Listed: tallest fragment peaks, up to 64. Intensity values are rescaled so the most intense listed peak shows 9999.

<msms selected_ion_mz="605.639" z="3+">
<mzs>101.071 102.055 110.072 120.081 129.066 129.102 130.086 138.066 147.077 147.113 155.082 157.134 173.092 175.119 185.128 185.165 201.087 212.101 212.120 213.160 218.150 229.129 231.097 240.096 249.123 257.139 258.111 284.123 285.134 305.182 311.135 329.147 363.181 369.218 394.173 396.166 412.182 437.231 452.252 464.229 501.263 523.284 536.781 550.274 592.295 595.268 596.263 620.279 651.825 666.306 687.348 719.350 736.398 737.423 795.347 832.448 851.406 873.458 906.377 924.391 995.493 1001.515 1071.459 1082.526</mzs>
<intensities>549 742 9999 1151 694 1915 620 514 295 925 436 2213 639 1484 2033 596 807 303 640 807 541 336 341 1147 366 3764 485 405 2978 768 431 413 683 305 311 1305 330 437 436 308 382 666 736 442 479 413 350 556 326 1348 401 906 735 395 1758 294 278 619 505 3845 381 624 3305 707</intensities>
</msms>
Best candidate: LAEQATEAGAHNVAFSAK (prob. 99%)
Chemical formula: C78H123N23O27
Intensity explained: 47%
Backbone bonds with an ion: 13 of 17
Protein match: Coatomer subunit beta' (NCU07319, Q7SA43)
Residues: 717-734
Protein's organism: Neurospora crassa
Precursor neutral mass: 1813.895 Da
Peak annotations:
ion	m/z
immonium Q	101.071
immonium E	102.055
immonium H	110.072
immonium F	120.081
y1-H2O	129.102
y1-NH3	130.086
y1	147.113
a2	157.134
b2	185.128
y2	218.150
EAG-H2O internal	240.096
EAG internal	258.111
y3	305.182
AEQ-H2O internal	311.135
AEQ internal	329.147
y8++	437.231
y4	452.252
y10++	501.263
y5	523.284
y11++	536.781
y12-H2O++	592.295
y13++	651.825
y14++	687.348
y7	736.398
y17++	851.406
y8	873.458
y10	1001.515

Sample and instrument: Source organism: Neurospora crassa. Recorded for this sample: strain: FGSC 2489; genotype: wild type; medium: Vogel's salts, pre-grown on 2% sucrose; treatment: glucomannodextrins; dose: 2 mM; time: 2 minute. The protease used was trypsin. Data acquired on Q Exactive.